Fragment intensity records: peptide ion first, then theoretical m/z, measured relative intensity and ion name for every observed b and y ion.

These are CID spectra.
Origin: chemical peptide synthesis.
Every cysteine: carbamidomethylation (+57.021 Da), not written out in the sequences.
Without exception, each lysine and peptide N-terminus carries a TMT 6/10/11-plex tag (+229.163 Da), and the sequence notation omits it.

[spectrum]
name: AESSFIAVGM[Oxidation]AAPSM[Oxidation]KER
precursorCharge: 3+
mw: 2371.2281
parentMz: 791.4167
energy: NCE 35
mass        Height [%]  assignment
===================================
751.382     100         b5
864.466     50          b6
928.484     100         y15^2
935.504     100         b7
992.540     100         y6
1034.572    50          b8

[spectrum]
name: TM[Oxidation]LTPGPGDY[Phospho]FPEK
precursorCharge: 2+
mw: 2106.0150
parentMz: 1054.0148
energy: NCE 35
mass        Height [%]  assignment
===================================
331.218     4           b1
376.276     19          y1
478.253     7           b2
591.337     15          b3
602.371     26          y3
659.800     1           y9^2
692.385     60          b4
708.326     4           y10^2
749.440     10          y4
789.438     4           b5
846.459     11          b6
943.512     2           b7
992.469     49          y5
1000.534    17          b8
1107.496    5           y6
1115.560    27          b9
1164.518    9           y7
1261.570    18          y8
1318.592    31          y9
1358.590    3           b10
1415.645    100         y10
1505.658    9           b11
1516.692    5           y11
1629.776    2           y12
1731.754    8           b13
1776.812    2           y13

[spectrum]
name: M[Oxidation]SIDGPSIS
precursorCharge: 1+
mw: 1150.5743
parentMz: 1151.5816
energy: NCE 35
mass        Height [%]  assignment
===================================
377.206     3           b1
464.238     3           b2
577.322     8           b3
692.349     100         b4
749.370     10          b5
933.455     10          b7
1046.539    62          b8

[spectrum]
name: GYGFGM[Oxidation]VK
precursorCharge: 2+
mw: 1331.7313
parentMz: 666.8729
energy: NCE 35
mass        Height [%]  assignment
===================================
287.192     23          b1
376.276     100         y1
413.738     2           y5^2
442.249     2           y6^2
450.255     51          b2
475.344     41          y2
507.276     24          b3
523.781     2           y7^2
622.380     12          y3
654.345     59          b4
679.401     27          y4
711.366     21          b5
826.469     21          y5
858.402     45          b6
883.491     56          y6
957.470     52          b7
1046.554    30          y7